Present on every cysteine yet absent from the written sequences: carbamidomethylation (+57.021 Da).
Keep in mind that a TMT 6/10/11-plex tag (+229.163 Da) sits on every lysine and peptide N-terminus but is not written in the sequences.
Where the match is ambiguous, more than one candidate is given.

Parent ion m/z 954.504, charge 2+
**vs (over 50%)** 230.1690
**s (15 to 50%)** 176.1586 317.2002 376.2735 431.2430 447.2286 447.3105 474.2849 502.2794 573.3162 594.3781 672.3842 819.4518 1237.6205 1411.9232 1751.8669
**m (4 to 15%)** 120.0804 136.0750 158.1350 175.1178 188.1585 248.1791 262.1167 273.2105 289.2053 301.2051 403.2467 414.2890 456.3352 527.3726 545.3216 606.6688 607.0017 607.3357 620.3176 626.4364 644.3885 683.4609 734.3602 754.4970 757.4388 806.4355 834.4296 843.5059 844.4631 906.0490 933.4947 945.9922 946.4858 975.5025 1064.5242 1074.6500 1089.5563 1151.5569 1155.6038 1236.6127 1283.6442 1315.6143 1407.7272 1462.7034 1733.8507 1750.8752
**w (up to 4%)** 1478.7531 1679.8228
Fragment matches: 120.0804 Imm-F, 136.0750 Imm-Y, 230.1690 whole tag, 262.1167 FN internal, 289.2053 a1, 317.2002 b1, 376.2735 y1, 403.2467 a2, 431.2430 b2, 447.3105 y2, 474.2849 a3, 502.2794 b3, 545.3216 a4, 573.3162 b4, 594.3781 y3, 644.3885 a5, 672.3842 b5, 757.4388 y4, 819.4518 b6, 933.4947 b7, 945.9922 precursor-NH3++, 975.5025 y6, 1064.5242 b8, 1089.5563 y7, 1151.5569 b9, 1236.6127 y8
Call: SNAAVFNMSYFAK
Certainty: very strong
Modifications: only the fixed ones; Chemical formula: C82[13C]8H136N18[15N]2O23S; Matched intensity: 58%; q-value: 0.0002; Protein match: Sarcosine dehydrogenase, mitochondrial (NEMVEDRAFT_v1g174872, A7SVT6); Position in protein: 561-573; Observed mass: 1906.993 Da; Stretches of unproven order: none

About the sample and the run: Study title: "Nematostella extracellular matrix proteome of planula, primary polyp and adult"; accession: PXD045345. Sample: Nematostella vectensis. Sample details: material: decellularized mesoglea (extracellular matrix). Enzymatic digestion was performed using trypsin. The peptides were measured on Q Exactive.